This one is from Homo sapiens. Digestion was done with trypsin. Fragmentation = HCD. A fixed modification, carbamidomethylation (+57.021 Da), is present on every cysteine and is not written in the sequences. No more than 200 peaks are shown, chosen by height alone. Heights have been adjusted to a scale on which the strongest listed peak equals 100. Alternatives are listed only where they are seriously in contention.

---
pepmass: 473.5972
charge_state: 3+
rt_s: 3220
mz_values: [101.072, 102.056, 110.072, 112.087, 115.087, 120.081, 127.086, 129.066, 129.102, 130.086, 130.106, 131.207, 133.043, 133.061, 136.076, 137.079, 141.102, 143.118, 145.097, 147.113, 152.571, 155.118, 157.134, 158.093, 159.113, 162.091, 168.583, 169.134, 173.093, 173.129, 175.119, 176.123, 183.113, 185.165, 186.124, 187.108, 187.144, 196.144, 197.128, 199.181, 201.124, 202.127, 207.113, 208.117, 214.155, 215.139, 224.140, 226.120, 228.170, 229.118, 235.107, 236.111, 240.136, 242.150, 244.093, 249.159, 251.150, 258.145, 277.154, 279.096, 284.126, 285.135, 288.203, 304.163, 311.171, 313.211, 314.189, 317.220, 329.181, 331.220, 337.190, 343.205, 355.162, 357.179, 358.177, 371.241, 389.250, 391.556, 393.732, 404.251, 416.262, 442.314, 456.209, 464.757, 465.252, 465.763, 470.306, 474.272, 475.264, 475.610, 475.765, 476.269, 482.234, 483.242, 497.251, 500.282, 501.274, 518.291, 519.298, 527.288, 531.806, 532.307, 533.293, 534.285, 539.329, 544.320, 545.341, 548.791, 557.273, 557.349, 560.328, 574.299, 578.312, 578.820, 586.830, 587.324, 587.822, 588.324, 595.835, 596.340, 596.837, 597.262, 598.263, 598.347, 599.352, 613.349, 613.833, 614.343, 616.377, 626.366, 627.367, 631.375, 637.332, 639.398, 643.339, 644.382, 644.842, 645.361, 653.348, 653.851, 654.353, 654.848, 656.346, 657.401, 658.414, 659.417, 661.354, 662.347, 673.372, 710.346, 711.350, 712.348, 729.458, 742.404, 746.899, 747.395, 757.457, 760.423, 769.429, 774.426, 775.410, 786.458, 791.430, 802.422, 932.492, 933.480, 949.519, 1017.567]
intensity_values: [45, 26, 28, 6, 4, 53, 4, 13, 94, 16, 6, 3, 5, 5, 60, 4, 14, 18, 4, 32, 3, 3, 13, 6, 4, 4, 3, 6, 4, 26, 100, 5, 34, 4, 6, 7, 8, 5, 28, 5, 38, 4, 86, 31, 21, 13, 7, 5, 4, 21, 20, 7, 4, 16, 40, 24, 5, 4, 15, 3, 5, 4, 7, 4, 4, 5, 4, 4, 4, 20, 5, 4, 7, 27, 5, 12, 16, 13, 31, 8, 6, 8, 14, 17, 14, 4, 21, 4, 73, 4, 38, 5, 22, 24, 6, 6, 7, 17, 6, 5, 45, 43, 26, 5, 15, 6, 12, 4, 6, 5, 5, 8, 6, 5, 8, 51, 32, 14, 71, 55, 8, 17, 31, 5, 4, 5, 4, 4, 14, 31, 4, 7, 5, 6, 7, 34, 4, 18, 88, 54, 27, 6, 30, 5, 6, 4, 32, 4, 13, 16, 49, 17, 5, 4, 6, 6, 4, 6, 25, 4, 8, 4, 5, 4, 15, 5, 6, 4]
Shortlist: {"LDQIYLVNERR": "99%"}
Elemental formula: C62H103N19O19; Protein: E1A-binding protein p400 (EP400, Q96L91); Protein positions: 1750-1760; Order taken from the database: N8-E9
Fragment assignments: 175.12 is y1 | 653.35 is y10++ | 475.26 is y7++ | 595.84 is y9++ | 136.08 is immonium Y | 596.34 is y9++ isotope | 653.85 is y10++ isotope | 587.32 is y9-NH3++ | 101.07 is immonium Q | 531.81 is y8++ | 532.31 is y8++ isotope | 201.12 is a2 | 475.77 is y7++ isotope | 587.82 is y9-NH3++ isotope | 393.73 is y6++ | 656.35 is y5-NH3 | 357.18 is b3 | 654.35 is y10++ 2nd isotope | 102.06 is immonium E | 769.43 is y6-NH3 | 229.12 is b2 | 331.22 is y2 | 932.49 is y7-NH3 | 588.32 is y9-NH3++ 2nd isotope | 673.37 is y5 | 586.83 is y9-H2O++ | 574.30 is y4 | 596.84 is y9++ 2nd isotope | 949.52 is y7 | 158.09 is y1-NH3 | 112.09 is immonium R-NH3 | 654.85 is y10++ 3rd isotope | 557.27 is y4-NH3 | 476.27 is y7++ 2nd isotope | 337.19 is y5++ | 313.21 is y2-H2O | 176.12 is y1 isotope | 786.46 is y6 | 137.08 is immonium Y isotope | 644.84 is y10-NH3++ | 613.83 is b10-H2O++ | 329.18 is a3 | 202.13 is a2 isotope